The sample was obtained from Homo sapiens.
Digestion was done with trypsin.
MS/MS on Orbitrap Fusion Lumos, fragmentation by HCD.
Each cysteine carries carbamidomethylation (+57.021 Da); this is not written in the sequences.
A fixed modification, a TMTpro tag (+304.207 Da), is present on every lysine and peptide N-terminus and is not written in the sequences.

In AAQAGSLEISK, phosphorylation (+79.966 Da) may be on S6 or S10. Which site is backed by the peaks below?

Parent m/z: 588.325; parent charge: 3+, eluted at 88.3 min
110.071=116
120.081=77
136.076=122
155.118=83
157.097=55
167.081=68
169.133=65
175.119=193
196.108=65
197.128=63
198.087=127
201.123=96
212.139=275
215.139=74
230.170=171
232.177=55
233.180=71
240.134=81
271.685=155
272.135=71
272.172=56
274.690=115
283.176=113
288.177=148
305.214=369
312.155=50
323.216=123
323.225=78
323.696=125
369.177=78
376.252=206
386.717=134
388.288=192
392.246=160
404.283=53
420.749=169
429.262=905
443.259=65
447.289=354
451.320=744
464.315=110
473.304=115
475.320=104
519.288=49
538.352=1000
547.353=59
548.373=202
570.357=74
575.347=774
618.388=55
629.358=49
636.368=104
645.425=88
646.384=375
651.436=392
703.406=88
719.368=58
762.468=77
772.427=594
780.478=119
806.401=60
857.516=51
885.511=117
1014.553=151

The observation of y2 at 538.352, y3 at 651.436 and y4 at 780.478 is consistent with S6 and inconsistent with S10. Answer: S6 (AAQAGS(ph)LEISK).

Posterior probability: 99%
Peak annotations: y1 at 451.320; y2 at 538.352; y3 at 651.436; y4 at 780.478; b1 at 376.252; b2 at 447.289; b3 at 575.347; b4 at 646.384; b5 at 703.406; y4-H2O at 762.468; b4-NH3 at 629.358; b6-H3PO4 at 772.427; b7-H3PO4 at 885.511; b8-H3PO4 at 1014.553; a3 at 547.353; a4 at 618.388; int(IS) at 201.123; tag ion at 305.214